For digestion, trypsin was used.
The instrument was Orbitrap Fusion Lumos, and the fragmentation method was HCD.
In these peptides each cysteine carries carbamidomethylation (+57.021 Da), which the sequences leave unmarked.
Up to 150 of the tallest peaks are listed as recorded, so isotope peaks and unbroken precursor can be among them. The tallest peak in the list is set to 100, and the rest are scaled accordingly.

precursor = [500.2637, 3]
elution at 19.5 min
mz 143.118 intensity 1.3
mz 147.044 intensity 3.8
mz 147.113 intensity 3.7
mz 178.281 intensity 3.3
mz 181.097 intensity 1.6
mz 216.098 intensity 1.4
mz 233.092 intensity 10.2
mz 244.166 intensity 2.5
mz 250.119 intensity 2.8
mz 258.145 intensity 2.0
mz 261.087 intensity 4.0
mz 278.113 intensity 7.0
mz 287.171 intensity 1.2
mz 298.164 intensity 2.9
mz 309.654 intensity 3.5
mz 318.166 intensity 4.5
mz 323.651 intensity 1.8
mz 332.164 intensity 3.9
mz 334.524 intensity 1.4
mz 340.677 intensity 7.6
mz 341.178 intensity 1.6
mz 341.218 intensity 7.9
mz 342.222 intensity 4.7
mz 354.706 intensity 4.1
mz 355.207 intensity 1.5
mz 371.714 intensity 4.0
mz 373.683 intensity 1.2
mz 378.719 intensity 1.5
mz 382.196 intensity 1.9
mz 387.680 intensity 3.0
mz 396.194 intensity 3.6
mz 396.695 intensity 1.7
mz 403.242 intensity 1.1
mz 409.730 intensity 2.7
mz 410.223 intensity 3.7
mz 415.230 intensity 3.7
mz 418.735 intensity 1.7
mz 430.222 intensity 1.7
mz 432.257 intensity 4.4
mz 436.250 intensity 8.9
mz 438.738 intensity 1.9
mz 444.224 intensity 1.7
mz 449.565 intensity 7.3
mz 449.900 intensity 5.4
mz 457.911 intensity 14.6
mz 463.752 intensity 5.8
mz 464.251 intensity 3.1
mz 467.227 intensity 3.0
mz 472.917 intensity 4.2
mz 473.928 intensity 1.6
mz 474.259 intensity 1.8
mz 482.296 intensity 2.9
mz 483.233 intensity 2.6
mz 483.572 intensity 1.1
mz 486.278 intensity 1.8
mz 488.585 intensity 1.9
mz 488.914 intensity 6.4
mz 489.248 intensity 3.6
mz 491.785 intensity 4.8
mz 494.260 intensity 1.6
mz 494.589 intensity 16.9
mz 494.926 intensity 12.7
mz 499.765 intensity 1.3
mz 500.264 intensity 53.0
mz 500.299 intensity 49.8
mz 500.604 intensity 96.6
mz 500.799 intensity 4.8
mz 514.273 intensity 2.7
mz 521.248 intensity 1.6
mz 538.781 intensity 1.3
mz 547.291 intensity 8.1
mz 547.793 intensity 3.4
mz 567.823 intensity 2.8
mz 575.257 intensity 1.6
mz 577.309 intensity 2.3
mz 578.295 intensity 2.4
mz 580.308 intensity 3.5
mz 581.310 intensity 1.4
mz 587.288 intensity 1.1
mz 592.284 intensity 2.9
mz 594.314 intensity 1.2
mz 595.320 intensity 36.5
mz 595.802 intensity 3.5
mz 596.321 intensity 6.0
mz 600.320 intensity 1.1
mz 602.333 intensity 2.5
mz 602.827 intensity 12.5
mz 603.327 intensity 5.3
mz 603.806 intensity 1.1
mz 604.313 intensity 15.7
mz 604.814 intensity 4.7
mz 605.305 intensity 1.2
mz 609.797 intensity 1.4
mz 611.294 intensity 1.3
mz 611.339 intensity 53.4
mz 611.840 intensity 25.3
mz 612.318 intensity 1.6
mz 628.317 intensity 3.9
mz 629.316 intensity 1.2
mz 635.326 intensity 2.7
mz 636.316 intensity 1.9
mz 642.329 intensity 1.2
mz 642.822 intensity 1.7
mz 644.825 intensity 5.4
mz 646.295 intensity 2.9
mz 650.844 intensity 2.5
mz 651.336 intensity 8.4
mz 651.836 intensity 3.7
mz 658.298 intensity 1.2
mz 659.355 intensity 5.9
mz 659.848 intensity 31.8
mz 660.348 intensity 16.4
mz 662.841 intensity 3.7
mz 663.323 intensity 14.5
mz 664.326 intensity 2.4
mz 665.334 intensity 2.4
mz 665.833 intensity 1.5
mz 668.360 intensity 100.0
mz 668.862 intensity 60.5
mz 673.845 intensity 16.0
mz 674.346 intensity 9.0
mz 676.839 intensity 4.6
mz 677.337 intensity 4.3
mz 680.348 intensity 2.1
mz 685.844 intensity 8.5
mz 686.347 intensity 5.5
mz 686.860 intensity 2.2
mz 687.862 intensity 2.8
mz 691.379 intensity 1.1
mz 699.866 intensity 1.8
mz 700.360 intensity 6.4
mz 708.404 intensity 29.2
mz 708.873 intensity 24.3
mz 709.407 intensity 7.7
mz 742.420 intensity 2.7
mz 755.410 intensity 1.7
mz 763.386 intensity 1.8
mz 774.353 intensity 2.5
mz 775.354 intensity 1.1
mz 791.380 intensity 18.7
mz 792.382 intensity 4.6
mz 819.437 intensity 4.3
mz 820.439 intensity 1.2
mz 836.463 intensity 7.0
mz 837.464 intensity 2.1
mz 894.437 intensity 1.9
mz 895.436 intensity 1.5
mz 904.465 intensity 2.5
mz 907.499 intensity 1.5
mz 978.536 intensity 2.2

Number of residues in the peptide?
12 amino acid residues.

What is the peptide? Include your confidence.
1. YNSRAAQLYREK (almost certain, 99%)

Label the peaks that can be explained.
147.113 -> y1, 250.119 -> a2, 258.145 -> y2-H2O, 261.087 -> b2-NH3, 278.113 -> b2, 298.164 -> y4(2+), 323.651 -> b6-NH3(2+), 332.164 -> b6(2+), 354.706 -> y5(2+), 355.207 -> y5(2+) M+1, 387.680 -> b7-NH3(2+), 396.194 -> b7(2+), 396.695 -> b7(2+) M+1, 409.730 -> y6-H2O(2+), 410.223 -> y6-NH3(2+), 415.230 -> y3-NH3, 418.735 -> y6(2+), 432.257 -> y3, 444.224 -> b8-NH3(2+), 494.260 -> prec-H2O(3+), 494.589 -> prec-NH3(3+), 494.926 -> prec-NH3(3+) M+1, 500.264 -> prec(3+), 521.248 -> b4, 567.823 -> y9(2+), 575.257 -> b5-NH3, 577.309 -> y4-H2O, 578.295 -> y4-NH3, 592.284 -> b5, 595.320 -> y4, 596.321 -> y4 M+1, 602.333 -> y10-H2O(2+), 602.827 -> y10-NH3(2+), 603.327 -> y10-NH3(2+) M+1, 603.806 -> b10-NH3(2+), 611.339 -> y10(2+), 611.840 -> y10(2+) M+1, 612.318 -> b10(2+), 635.326 -> a6, 646.295 -> b6-NH3, 659.355 -> y11-H2O(2+), 659.848 -> y11-NH3(2+), 660.348 -> y11-NH3(2+) M+1, 663.323 -> b6, 664.326 -> b6 M+1, 668.360 -> y11(2+), 668.862 -> y11(2+) M+1, 676.839 -> b11(2+), 677.337 -> b11(2+) M+1, 691.379 -> y5-NH3, 708.404 -> y5, 709.407 -> y5 M+1, 763.386 -> a7, 774.353 -> b7-NH3, 775.354 -> b7-NH3 M+1, 791.380 -> b7, 792.382 -> b7 M+1, 819.437 -> y6-NH3, 820.439 -> y6-NH3 M+1, 836.463 -> y6, 837.464 -> y6 M+1, 904.465 -> b8, 907.499 -> y7, 978.536 -> y8